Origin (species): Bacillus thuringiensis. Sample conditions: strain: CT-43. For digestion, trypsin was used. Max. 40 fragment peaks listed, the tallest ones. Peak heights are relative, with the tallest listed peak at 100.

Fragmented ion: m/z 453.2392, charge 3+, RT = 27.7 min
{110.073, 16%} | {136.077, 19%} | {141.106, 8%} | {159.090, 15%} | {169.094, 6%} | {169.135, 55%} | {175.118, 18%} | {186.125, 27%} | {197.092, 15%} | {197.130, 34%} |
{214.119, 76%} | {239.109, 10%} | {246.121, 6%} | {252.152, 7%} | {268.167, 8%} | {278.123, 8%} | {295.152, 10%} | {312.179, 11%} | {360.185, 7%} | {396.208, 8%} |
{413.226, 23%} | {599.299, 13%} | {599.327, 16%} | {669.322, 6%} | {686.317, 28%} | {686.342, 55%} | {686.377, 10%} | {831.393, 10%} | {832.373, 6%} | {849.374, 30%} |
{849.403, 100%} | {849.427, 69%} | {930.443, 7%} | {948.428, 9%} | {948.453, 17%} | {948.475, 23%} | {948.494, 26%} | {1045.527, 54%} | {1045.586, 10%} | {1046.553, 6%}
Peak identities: 110.073: imm H, 136.077: imm Y, 159.090: imm W, 169.135: internal VP-CO, 175.118: y1, 186.125: a2, 197.092: b2-NH3, 197.130: internal VP, 214.119: b2, 295.152: y2-NH3, 312.179: y2, 413.226: y3, 599.299: y4, 669.322: y5-NH3, 686.342: y5, 831.393: y6-H2O, 832.373: y6-NH3, 849.403: y6, 948.475: y7, 1045.527: y8
Best candidate: VNVPVYSWTHR
Confidence: confident
Mods: none
Monoisotopic mass: 1356.6939 Da
Error: +1.4 ppm